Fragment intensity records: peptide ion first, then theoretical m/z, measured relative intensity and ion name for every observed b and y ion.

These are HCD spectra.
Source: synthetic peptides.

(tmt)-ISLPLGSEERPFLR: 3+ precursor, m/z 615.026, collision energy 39
175.119 58 y1
266.666 4 y4²⁺
288.203 4 y2
343.254 20 b1
344.716 23 y5²⁺
409.238 42 y6²⁺
430.286 38 b2
435.271 2 y3
473.759 1 y7²⁺
517.275 1 y8²⁺
532.324 40 y4
543.370 100 b3
545.786 4 y9²⁺
602.328 1 y10²⁺
640.423 2 b4
650.854 24 y11²⁺
656.377 10 b10²⁺
688.425 3 y5
707.396 5 y12²⁺
750.912 21 y13²⁺
753.507 7 b5
778.438 6 b12²⁺
810.529 5 b6
817.468 2 y6
834.980 11 b13²⁺
897.561 3 b7
1026.603 5 b8
1090.564 2 y9
1155.646 3 b9
1300.701 5 y11

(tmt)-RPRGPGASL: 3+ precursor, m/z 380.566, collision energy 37
132.102 73 y1
193.639 10 b1²⁺
219.134 36 y2
320.216 10 b3²⁺
348.727 8 b4²⁺
386.271 10 b1
397.253 10 b5²⁺
425.764 100 b6²⁺
444.245 4 y5
461.283 34 b7²⁺
504.799 7 b8²⁺
754.421 5 y8
850.521 3 b6

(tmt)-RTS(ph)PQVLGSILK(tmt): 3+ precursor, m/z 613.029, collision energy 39
193.639 6 b1²⁺
244.163 5 b2²⁺
327.662 11 b3²⁺
376.276 90 y1
440.218 53 b5²⁺
487.319 3 b2
489.360 100 y2
489.752 26 b6²⁺
546.294 9 b7²⁺
574.805 3 b8²⁺
592.384 3 y9²⁺
602.444 22 y3
654.317 2 b3
689.476 21 y4
746.497 68 y5
859.581 34 y6
879.429 2 b5
958.650 9 y7
978.497 1 b6
1086.708 1 y8
1183.761 4 y9

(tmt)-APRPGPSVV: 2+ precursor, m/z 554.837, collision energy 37
118.086 9 y1
217.155 18 y2
301.207 100 b1
354.721 19 b5²⁺
401.239 16 y4
403.248 9 b6²⁺
446.764 45 b7²⁺
496.298 40 b8²⁺
554.361 24 b3
808.468 99 y8
892.520 5 b7

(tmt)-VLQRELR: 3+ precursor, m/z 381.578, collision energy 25
175.119 50 y1
287.177 3 y4²⁺
288.203 80 y2
329.239 60 b1
351.206 2 y5²⁺
363.745 29 b4²⁺
407.748 13 y6²⁺
417.246 29 y3
428.266 100 b5²⁺
442.323 44 b2
484.808 43 b6²⁺
570.381 13 b3
701.405 2 y5

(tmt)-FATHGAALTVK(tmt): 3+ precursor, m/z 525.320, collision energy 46
343.695 68 b4²⁺
372.206 100 b5²⁺
376.276 45 y1
377.239 17 b1
407.724 26 b6²⁺
443.243 6 b7²⁺
448.276 37 b2
475.344 23 y2
549.323 86 b3
576.392 26 y3
686.382 2 b4
689.476 7 y4
743.404 3 b5
760.513 4 y5
814.441 2 b6
888.572 1 y7

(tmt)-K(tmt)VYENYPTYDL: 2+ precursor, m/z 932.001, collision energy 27
247.129 1 y2
410.192 3 y3
546.826 10 b5²⁺
587.428 3 b1
608.293 41 y5
628.358 45 b6²⁺
676.884 9 b7²⁺
686.497 4 b2
727.408 44 b8²⁺
771.356 5 y6
808.940 28 b9²⁺
849.560 3 b3
866.453 100 b10²⁺
885.399 1 y7
978.602 5 b4
1092.645 9 b5
1255.709 33 b6
1453.809 3 b8

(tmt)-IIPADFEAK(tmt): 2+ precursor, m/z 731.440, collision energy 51
343.254 100 b1
376.276 18 y1
447.313 17 y2
456.338 17 b2
576.355 5 y3
723.424 5 y4
739.455 3 b5
838.451 1 y5
909.488 1 y6
1006.541 1 y7

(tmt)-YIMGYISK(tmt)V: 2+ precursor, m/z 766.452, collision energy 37
393.234 100 b1
475.344 19 y2
506.318 58 b2
562.376 48 y3
637.358 30 b3
675.460 25 y4
694.380 27 b4
707.912 13 b8²⁺
838.524 10 y5
857.443 44 b5
895.545 37 y6
970.527 19 b6
1026.586 42 y7
1057.559 8 b7
1139.670 24 y8

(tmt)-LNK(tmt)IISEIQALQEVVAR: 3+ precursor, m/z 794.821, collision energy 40
175.119 58 y1
246.156 10 y2
343.254 25 b1
345.224 11 y3
407.781 63 b3²⁺
444.293 24 y4
457.297 18 b2
464.323 65 b4²⁺
520.865 46 b5²⁺
564.381 33 b6²⁺
573.336 10 y5
628.903 100 b7²⁺
685.445 41 b8²⁺
701.394 27 y6
749.474 63 b9²⁺
784.992 53 b10²⁺
814.478 30 y7
841.534 15 b11²⁺
885.515 51 y8
905.564 8 b12²⁺
1013.574 42 y9
1104.672 10 b16²⁺
1126.658 30 y10
1255.700 10 y11
1256.798 17 b7
1342.733 48 y12
1455.817 19 y13
1568.901 9 y14

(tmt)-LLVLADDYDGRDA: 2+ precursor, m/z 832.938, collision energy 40
205.082 7 y2
343.254 74 b1
361.183 3 y3
418.204 100 y4
456.338 71 b2
533.231 5 y5
555.407 50 b3
668.491 22 b4
696.295 35 y6
730.901 1 b11²⁺
739.528 6 b5
788.414 1 b12²⁺
811.322 24 y7
854.555 10 b6
926.349 5 y8
969.582 14 b7
997.386 5 y9
1110.470 9 y10
1209.538 6 y11
1247.672 2 b9
1322.622 6 y12

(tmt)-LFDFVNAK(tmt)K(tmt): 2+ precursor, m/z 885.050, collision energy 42
343.254 61 b1
376.276 58 y1
490.323 14 b2
605.350 100 b3
733.534 17 y2
752.418 31 b4
804.571 20 y3
851.486 14 b5
918.614 19 y4
965.529 17 b6
1017.682 8 y5
1164.750 8 y6

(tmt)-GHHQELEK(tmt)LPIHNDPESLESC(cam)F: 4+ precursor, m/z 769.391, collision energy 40
166.086 46 y1
281.158 8 b3²⁺
287.192 14 b1
326.117 47 y2
345.188 21 b4²⁺
409.709 24 b5²⁺
413.149 7 y3
424.251 59 b2
466.251 8 b6²⁺
473.270 17 b8³⁺
510.965 35 b9³⁺
530.772 6 b7²⁺
543.316 7 b10³⁺
561.310 37 b3
581.010 14 b11³⁺
626.697 14 b12³⁺
664.711 21 b13³⁺
689.368 14 b4
703.053 100 b14³⁺
709.401 73 b8²⁺
765.943 97 b9²⁺
778.418 14 b16³⁺
807.429 9 b17³⁺
814.470 31 b10²⁺
818.411 14 b5
871.012 56 b11²⁺
931.495 12 b6
939.541 15 b12²⁺
996.563 12 b13²⁺
1054.076 36 b14²⁺
1060.537 16 b7